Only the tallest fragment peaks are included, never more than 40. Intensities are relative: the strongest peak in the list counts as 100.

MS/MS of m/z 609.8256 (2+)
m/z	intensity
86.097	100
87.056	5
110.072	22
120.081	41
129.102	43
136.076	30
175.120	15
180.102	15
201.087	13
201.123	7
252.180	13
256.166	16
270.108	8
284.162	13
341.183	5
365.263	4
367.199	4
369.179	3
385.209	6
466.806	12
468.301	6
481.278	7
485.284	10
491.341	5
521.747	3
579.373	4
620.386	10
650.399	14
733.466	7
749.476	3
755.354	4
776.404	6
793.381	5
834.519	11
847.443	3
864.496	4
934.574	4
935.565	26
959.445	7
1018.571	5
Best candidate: AEGPDVAVDLPK[+8.0142] (confidence 99%)
Precursor error: -1.4 ppm | Matched intensity: 35% | Bonds covered: 7 of 11 | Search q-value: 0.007 | Residues the ladder does not order: A1-E2, A7-D9, P11-K12
What each peak is:
imm L/I: 86.097
b2: 201.087
y2: 252.180
int(GPD): 270.108
y3: 365.263
int(GPDV): 369.179
int(DVAV): 385.209
y9 2+: 481.278
y6: 650.399
y7: 749.476
y8: 864.496
y10: 1018.571

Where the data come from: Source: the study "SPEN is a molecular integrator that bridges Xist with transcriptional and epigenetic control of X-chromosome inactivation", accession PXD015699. Sample organism: Mus musculus. Conditions of this sample: material: nuclear extract; extract: GFP-trap immunoprecipitate. Protein digestion was performed with trypsin. Fragmentation was carried out by HCD, with Q Exactive HF-X as the instrument.